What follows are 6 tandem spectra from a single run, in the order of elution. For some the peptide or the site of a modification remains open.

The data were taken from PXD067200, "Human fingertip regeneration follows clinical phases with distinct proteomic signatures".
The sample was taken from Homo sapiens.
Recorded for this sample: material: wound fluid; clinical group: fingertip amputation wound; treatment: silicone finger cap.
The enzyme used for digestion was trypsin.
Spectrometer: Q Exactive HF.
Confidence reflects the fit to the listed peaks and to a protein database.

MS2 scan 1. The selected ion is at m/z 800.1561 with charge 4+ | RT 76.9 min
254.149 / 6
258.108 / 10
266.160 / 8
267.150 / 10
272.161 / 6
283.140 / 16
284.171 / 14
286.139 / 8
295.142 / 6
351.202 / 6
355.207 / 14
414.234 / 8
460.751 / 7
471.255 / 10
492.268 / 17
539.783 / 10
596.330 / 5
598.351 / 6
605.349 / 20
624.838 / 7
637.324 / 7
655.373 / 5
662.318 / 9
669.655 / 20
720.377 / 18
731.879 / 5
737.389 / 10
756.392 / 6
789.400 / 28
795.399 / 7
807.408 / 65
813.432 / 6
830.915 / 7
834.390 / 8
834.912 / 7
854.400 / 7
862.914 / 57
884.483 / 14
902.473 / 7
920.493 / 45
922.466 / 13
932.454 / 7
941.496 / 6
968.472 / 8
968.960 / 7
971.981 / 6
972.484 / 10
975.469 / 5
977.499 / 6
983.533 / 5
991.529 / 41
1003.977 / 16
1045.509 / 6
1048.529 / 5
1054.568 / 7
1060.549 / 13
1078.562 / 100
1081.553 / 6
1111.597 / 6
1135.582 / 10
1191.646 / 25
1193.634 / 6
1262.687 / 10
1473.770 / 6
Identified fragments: nothing assigned
Peptide: unidentified
Neutral mass: 3196.595 Da

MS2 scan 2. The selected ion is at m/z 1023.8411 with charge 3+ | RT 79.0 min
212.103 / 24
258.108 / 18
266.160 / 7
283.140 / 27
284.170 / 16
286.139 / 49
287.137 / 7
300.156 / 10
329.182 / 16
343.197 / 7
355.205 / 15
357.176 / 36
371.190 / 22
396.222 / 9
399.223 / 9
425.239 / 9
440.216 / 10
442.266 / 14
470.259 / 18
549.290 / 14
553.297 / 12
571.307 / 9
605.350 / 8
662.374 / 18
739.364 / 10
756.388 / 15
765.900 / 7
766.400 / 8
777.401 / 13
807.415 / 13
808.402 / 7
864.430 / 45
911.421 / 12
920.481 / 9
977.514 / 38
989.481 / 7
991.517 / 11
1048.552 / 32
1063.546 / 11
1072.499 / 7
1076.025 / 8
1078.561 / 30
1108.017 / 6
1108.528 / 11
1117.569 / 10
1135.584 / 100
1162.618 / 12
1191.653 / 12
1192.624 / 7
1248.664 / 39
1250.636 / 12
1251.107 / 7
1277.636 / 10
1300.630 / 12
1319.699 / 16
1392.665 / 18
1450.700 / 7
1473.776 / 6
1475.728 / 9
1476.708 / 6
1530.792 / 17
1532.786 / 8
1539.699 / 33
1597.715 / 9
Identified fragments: 284.170 [y2], 355.205 [y3], 549.290 [y4], 662.374 [y5], 777.401 [y6], 864.430 [y7], 977.514 [y8], 1048.552 [y9], 1135.584 [y10], 1248.664 [y11], 1319.699 [y12], 1530.792 [y14], 765.900 [y14²⁺], 1072.499 [y19²⁺], 1108.017 [y20²⁺], 1300.630 [y24²⁺], 286.139 [b3], 357.176 [b4], 470.259 [b5], 571.307 [b6], 756.388 [b8], 1063.546 [b11], 1162.618 [b12], 1277.636 [b13], 1392.665 [b14], 1539.699 [b15], 911.421 [b18²⁺], 266.160 [y2-H2O], 1117.569 [y10-H2O], 1076.025 [y20-CH4SO²⁺], 1476.708 [y28-H2O²⁺], 553.297 [b6-H2O], 739.364 [b8-NH3], 329.182 [a4], 442.266 [a5], 212.103 [internal PN], 258.108 [internal ADA], 283.140 [internal PNA], 300.156 [internal DAL], 343.197 [internal ALSA], 371.190 [internal ADAL], 396.222 [internal PNAL], 766.400 [y14²⁺ isotope], 1108.528 [y20²⁺ isotope]
Peptide: VADALTNAVAHVDDM(ox)PNALSALSDLH(cam)AHK (confidence 0.75); alternatively another sequence or form (confidence 0.25)
Neutral mass: 3068.501 Da

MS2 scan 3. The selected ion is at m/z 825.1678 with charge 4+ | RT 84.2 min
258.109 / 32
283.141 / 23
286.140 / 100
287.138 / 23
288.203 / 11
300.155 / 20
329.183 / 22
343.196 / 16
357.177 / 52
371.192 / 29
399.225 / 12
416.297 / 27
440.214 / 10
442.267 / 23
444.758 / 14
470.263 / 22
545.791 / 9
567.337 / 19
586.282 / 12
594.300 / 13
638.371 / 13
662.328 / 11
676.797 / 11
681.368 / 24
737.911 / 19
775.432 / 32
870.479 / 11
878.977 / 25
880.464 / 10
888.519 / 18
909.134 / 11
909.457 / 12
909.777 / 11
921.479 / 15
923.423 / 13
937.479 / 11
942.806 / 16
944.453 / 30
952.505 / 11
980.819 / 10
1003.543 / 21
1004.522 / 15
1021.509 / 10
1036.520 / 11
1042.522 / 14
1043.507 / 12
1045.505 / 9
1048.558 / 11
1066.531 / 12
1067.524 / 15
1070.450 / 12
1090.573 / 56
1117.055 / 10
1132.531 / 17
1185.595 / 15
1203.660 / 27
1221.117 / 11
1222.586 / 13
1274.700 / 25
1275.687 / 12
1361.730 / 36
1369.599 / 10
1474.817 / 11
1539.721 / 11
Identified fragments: 288.203 [y2], 416.297 [y3], 286.140 [b3], 357.177 [b4], 470.263 [b5], 1539.721 [b15], 329.183 [a4], 442.267 [a5], 258.109 [internal ADA], 283.141 [internal PNA], 300.155 [internal DAL], 343.196 [internal ALSA], 371.192 [internal ADAL]
Peptide: VADALTNAVAHVDDM(ox)PNALSALSDLH(ox)AHKLR (confidence 0.10); alternatively VADALTNAVAHVDDM(ox)PNALSALSDLHAH(ox)KLR (confidence 0.10); alternatively VADALTNAVAHVDDMPNALSALSDLH(ox)AH(ox)KLR (confidence 0.05); alternatively VADALTNAVAHVDDM(ox)P(ox)NALSALSDLHAHKLR (confidence 0.05); alternatively another sequence or form (confidence 0.70)
Neutral mass: 3296.642 Da

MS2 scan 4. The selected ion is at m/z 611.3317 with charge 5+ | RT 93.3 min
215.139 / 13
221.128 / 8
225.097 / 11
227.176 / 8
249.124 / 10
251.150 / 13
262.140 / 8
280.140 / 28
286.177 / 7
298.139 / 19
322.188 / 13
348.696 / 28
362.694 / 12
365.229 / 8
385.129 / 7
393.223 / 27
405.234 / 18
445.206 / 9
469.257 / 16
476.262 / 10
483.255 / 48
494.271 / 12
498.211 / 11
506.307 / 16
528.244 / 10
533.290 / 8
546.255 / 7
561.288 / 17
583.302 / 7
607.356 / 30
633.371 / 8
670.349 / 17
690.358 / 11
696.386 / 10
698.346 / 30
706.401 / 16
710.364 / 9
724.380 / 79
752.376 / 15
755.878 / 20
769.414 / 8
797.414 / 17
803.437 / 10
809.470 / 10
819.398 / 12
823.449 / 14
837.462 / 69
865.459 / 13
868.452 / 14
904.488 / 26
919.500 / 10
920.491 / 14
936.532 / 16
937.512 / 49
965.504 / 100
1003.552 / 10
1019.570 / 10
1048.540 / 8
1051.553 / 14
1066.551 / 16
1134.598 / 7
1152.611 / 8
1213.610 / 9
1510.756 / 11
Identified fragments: 262.140 [y2], 561.288 [y5], 698.346 [y6], 797.414 [y7], 868.452 [y8], 965.504 [y9], 483.255 [y9²⁺], 1066.551 [y10], 1213.610 [y11], 1510.756 [y14], 755.878 [y14²⁺], 227.176 [b2], 724.380 [b6], 362.694 [b6²⁺], 837.462 [b7], 936.532 [b8], 1048.540 [y10-H2O], 1019.570 [b9-H2O], 706.401 [b13-H2O²⁺], 696.386 [a6], 809.470 [a7], 215.139 [internal TL], 221.128 [internal FT-CO], 225.097 [internal SH], 249.124 [internal FT], 251.150 [internal HL], 280.140 [internal AAH], 286.177 [internal TLA], 298.139 [internal PAE], 322.188 [internal AHL], 385.129 [internal SHC(cam)], 393.223 [internal LAAH], 445.206 [internal PAEF], 476.262 [internal PAVHA], 498.211 [internal LSHC(cam)], 546.255 [internal PAEFT]
Peptide: LLSHC(cam)LLVTLAAHLPAEFTPAVHAS(fo)LDK (confidence 0.35); alternatively another sequence or form (confidence 0.65)
Neutral mass: 3051.622 Da

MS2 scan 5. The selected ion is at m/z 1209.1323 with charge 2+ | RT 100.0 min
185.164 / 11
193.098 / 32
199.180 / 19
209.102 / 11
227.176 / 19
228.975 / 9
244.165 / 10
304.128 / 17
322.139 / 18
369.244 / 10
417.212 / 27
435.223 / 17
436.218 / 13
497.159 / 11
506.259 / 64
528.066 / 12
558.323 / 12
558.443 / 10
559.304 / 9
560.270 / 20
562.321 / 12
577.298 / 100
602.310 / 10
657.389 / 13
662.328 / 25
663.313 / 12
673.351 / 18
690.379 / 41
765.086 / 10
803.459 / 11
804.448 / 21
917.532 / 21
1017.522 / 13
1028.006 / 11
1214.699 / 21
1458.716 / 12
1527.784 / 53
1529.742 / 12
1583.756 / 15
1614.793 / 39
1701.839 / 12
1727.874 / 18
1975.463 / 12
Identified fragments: 244.165 [y2], 558.323 [y5], 657.389 [y6], 1614.793 [y15], 1727.874 [y16], 322.139 [b2], 435.223 [b3], 506.259 [b4], 577.298 [b5], 690.379 [b6], 803.459 [b7], 304.128 [b2-H2O], 417.212 [b3-H2O], 193.098 [a1], 199.180 [internal LL-CO], 227.176 [internal LL]
Peptide: (cam)-YTIAALLSPYSYSTTAVVTNPK (confidence 0.35); alternatively another sequence or form (confidence 0.65)
Neutral mass: 2416.250 Da

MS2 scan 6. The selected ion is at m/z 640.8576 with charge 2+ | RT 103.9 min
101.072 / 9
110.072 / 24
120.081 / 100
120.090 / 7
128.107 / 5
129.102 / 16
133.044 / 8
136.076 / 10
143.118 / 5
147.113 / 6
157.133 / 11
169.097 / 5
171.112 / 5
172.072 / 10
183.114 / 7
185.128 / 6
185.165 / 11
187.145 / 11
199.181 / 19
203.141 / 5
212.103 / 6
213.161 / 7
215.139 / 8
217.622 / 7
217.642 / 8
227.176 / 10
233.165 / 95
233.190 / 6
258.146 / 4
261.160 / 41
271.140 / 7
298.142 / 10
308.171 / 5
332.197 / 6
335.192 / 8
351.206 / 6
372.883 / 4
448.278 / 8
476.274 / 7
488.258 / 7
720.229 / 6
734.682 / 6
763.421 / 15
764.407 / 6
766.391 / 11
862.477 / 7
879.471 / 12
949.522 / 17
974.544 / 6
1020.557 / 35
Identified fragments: 147.113 [y1], 335.192 [y3], 448.278 [y4], 763.421 [y7], 949.522 [y9], 1020.557 [y10], 261.160 [b2], 332.197 [b3], 129.102 [y1-H2O], 233.165 [a2], 157.133 [internal LA-CO], 185.128 [internal LA], 185.165 [internal VL-CO], 187.145 [internal LT-CO], 213.161 [internal VL], 215.139 [internal LT], 258.146 [internal ASV], 120.081 [F immonium]
Peptide: FLASVS(fo)TVLTSK (confidence 0.50); alternatively FLASVST(fo)VLTSK (confidence 0.35); alternatively another sequence or form (confidence 0.15)
Neutral mass: 1279.701 Da